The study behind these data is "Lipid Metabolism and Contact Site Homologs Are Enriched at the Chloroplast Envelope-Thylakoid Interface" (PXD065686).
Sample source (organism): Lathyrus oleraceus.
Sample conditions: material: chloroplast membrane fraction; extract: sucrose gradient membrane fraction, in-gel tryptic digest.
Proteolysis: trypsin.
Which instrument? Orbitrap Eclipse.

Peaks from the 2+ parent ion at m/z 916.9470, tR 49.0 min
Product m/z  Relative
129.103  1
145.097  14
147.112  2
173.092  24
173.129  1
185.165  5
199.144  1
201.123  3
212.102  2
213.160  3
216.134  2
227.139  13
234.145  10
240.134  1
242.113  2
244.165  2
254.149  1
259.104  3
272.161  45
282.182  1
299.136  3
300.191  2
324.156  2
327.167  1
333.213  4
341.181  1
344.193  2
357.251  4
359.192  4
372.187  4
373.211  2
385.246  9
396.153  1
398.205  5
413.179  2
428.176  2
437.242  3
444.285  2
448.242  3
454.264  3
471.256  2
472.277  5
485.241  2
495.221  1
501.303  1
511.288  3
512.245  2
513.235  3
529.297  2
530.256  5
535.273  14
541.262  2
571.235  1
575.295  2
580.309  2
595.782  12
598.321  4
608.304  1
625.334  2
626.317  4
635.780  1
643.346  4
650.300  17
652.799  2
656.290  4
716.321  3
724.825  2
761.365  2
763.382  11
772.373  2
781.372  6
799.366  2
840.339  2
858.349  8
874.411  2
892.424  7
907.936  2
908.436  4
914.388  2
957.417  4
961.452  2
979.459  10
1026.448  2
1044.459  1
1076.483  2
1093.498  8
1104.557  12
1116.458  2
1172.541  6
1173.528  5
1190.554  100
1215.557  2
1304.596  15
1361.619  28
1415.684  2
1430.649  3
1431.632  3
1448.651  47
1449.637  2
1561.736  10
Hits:
1. TAVISGNPNSEIDSDVSK | almost certain, 99%
Elemental formula: C75H125N21O32; Calculated mass: 1831.8800 Da; Error: -0.3 ppm; Bond coverage: 16 of 17; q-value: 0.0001; Protein match: NusG-like N-terminal domain-containing protein (KIW84_076627, A0A9D5A1E2); Residues: 232-249; Order taken from the database: T1-A2
Annotation: 129.103 -> y1-H2O, 145.097 -> a2, 147.112 -> y1, 173.092 -> b2, 173.129 -> internal-IS-CO, 185.165 -> internal-VI-CO, 201.123 -> internal-IS, 212.102 -> internal-NP, 213.160 -> internal-VI, 216.134 -> y2-H2O, 234.145 -> y2, 244.165 -> a3, 254.149 -> b3-H2O, 259.104 -> internal-SGN, 272.161 -> b3, 282.182 -> internal-VIS-H2O, 299.136 -> internal-PNS, 300.191 -> internal-VIS, 333.213 -> y3, 357.251 -> a4, 372.187 -> internal-ISGN, 385.246 -> b4, 413.179 -> internal-NPNS, 428.176 -> internal-PNSE, 444.285 -> a5, 448.242 -> y4, 454.264 -> b5-H2O, 472.277 -> b5, 501.303 -> a6, 511.288 -> b6-H2O, 529.297 -> b6, 535.273 -> y5, 541.262 -> internal-PNSEI, 595.782 -> y11++, 625.334 -> b7-H2O, 626.317 -> b7-NH3, 643.346 -> b7, 650.300 -> y6, 652.799 -> y12++, 656.290 -> internal-PNSEID, 716.321 -> y14-NH3++, 724.825 -> y14++, 763.382 -> y7, 772.373 -> y15-H2O++, 781.372 -> y15++, 874.411 -> y8-H2O, 892.424 -> y8, 907.936 -> precursor-H2O++, 908.436 -> precursor-NH3++, 961.452 -> y9-H2O, 979.459 -> y9, 1076.483 -> y10-NH3, 1093.498 -> y10, 1172.541 -> y11-H2O, 1173.528 -> y11-NH3, 1190.554 -> y11, 1304.596 -> y12, 1361.619 -> y13, 1430.649 -> y14-H2O, 1431.632 -> y14-NH3, 1448.651 -> y14, 1561.736 -> y15